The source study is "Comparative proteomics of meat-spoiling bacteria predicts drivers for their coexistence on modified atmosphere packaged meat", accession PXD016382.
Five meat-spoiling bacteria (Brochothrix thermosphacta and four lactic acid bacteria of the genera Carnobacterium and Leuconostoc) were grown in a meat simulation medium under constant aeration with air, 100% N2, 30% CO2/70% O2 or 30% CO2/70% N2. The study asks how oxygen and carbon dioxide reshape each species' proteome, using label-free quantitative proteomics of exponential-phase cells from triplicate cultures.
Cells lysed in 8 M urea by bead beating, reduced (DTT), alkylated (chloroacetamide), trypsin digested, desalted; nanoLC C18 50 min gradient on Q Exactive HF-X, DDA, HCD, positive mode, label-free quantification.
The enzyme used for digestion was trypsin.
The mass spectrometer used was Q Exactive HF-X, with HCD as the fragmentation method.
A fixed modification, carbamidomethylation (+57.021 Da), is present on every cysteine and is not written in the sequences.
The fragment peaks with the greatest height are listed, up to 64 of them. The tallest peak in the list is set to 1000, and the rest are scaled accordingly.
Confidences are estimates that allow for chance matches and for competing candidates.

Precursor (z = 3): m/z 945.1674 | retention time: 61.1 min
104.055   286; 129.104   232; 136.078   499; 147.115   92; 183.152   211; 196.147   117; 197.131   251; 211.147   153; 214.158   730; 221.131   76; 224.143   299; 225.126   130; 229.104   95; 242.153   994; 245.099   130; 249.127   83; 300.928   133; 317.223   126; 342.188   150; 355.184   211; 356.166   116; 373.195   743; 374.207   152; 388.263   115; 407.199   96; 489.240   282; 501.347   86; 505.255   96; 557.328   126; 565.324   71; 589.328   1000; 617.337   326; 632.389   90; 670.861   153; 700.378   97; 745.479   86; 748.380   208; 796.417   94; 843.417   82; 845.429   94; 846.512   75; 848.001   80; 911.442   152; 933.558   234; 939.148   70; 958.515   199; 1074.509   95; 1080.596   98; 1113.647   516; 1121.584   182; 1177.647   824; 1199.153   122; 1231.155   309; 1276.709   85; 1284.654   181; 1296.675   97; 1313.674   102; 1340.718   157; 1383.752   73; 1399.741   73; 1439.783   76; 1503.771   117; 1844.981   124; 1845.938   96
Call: QLMPIYDKPMIYYPM(ox)STLMLAGIK
Est. probability: 0.99
Mods: oxidation on M15 | Calculated mass: 2832.4338 Da | Share of listed intensity explained: 80% | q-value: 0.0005
Matched peaks: 104.055 = imm. M; 129.104 = y1-H2O; 136.078 = imm. Y; 147.115 = y1; 183.152 = PI-CO internal; 211.147 = PI internal; 214.158 = a2; 224.143 = b2-H2O; 225.126 = b2-NH3; 229.104 = MP internal; 242.153 = b2; 245.099 = PM(ox) internal; 317.223 = y3; 342.188 = LMP internal; 355.184 = b3-H2O; 356.166 = b3-NH3; 373.195 = b3; 388.263 = y4; 407.199 = YDK internal; 489.240 = PIYD internal; 501.347 = y5; 505.255 = MPIY internal; 557.328 = y11-CH4SO^2+; 565.324 = b5-H2O; 589.328 = y11^2+; 617.337 = PIYDK internal; 632.389 = y6; 670.861 = y12^2+; 745.479 = y7; 843.417 = b7-H2O; 933.558 = y9; 1080.596 = y10; 1113.647 = y11-CH4SO; 1177.647 = y11; 1199.153 = y21-CH4SO^2+; 1231.155 = y21^2+; 1276.709 = y12-CH4SO; 1296.675 = y22^2+; 1313.674 = b11-NH3; 1340.718 = y12; 1439.783 = y13-CH4SO; 1503.771 = y13